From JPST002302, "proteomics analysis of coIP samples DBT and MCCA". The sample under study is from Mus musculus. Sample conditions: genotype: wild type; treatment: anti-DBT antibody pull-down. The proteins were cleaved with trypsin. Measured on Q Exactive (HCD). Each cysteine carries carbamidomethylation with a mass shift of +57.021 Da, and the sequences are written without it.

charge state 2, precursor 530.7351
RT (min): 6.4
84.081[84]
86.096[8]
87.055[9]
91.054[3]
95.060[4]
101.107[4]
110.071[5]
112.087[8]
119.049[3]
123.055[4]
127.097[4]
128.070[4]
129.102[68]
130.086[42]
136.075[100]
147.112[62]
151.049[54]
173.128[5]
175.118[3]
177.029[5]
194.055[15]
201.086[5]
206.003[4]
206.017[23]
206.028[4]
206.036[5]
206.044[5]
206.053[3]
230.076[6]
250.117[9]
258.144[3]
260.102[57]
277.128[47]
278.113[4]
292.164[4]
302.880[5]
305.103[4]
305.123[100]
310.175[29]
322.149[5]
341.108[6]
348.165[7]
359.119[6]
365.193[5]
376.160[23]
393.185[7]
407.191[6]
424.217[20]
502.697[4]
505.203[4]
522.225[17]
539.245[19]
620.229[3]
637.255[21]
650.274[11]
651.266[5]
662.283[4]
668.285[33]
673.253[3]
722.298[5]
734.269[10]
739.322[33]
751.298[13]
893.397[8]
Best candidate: no confident match
Neutral mass: 1059.456 Da